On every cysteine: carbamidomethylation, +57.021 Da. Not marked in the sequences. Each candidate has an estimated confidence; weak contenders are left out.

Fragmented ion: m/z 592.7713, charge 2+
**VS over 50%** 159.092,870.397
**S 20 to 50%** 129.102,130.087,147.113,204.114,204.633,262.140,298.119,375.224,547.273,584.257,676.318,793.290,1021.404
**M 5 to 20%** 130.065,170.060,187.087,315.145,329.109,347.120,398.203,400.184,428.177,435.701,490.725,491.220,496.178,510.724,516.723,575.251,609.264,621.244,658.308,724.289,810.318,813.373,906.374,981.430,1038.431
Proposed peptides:
#1 WQGHEGDIDK - 99%
Modified residues: none | Backbone bonds with an ion: 7 of 9 | Protein: Beta-1,3-galactosyl-O-glycosyl-glycoprotein beta-1,6-N-acetylglucosaminyltransferase 3 (GCNT3, O95395)
Explained peaks: 129.102 y1-H2O, 130.087 y1-NH3, 147.113 y1, 159.092 imm(W), 262.140 y2, 298.119 b2-NH3, 315.145 b2, 375.224 y3, 435.701 y8++, 490.725 y9-H2O++, 491.220 b4-H2O, 547.273 y5, 584.257 parent-NH3++, 621.244 b5-NH3, 658.308 y6-H2O, 676.318 y6, 793.290 b7-NH3, 810.318 b7, 813.373 y7, 870.397 y8, 906.374 b8-NH3, 981.430 y9-NH3, 1021.404 b9-NH3, 1038.431 b9

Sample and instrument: The sample is from Homo sapiens. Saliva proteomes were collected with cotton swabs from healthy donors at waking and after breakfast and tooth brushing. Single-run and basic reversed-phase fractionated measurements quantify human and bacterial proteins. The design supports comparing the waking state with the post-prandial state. Experimental condition: material: saliva; clinical group: healthy. The proteins were cleaved with trypsin. The fragments were produced by HCD.